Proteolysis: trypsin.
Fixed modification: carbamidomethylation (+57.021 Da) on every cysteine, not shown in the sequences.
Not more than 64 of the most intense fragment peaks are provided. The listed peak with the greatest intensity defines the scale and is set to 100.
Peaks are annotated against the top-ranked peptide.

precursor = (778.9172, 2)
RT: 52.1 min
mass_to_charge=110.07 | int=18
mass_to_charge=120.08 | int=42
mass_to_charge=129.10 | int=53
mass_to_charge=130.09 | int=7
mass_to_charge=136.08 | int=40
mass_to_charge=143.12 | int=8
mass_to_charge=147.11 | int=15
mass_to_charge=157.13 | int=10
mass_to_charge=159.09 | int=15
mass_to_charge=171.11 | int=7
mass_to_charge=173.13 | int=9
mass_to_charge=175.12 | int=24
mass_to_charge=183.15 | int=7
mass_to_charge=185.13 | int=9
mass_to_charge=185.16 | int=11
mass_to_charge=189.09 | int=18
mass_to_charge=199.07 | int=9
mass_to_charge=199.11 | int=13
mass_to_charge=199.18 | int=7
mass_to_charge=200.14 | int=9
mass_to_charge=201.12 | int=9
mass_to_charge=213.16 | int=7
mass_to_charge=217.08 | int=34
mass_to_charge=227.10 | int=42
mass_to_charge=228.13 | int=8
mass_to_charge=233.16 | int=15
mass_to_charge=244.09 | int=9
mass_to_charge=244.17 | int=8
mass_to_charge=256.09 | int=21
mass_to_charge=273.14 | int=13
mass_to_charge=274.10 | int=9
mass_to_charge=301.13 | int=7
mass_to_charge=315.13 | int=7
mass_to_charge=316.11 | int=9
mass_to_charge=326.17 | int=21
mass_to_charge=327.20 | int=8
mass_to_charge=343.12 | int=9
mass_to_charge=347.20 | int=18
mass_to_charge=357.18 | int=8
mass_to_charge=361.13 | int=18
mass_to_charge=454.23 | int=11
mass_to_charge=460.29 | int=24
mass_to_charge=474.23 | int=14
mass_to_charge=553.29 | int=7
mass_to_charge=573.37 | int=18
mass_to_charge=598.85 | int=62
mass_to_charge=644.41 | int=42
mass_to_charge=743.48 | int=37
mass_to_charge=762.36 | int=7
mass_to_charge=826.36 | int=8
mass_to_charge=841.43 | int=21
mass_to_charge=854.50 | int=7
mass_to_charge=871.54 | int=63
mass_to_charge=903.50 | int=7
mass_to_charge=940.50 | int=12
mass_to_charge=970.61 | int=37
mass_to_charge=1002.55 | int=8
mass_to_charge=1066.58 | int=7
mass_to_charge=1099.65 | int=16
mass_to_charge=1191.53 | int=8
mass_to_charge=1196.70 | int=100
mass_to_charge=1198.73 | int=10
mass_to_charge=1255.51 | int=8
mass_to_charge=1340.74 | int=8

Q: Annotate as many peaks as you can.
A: 157.13 [IA-CO internal], 173.13 [LS-CO internal], 175.12 [y1], 185.13 [IA internal], 189.09 [a2], 199.07 [b2-H2O], 199.11 [PE-CO internal], 200.14 [VQ-CO internal], 201.12 [LS internal], 217.08 [b2], 227.10 [PE internal], 228.13 [VQ internal], 256.09 [b3-H2O], 274.10 [b3], 326.17 [PEV internal], 343.12 [b4-H2O], 357.18 [EVQ internal], 361.13 [b4], 454.23 [PEVQ internal], 598.85 [y11^2], 743.48 [y7], 871.54 [y8], 970.61 [y9], 1099.65 [y10], 1196.70 [y11]

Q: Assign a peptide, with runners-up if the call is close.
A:
  DTGSPEVQIAILSAR: firm, 99%

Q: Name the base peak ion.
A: m/z 1196.70 = y11; the last 11 residues (PEVQIAILSAR), charge 1+.

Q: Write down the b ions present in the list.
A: b2, b3 and b4.

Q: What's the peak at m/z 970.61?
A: m/z 970.61 is identified as y9, representing the last 9 residues (VQIAILSAR), charge 1+.

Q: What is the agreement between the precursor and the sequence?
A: Expected m/z 778.9176; deviation -0.5 ppm.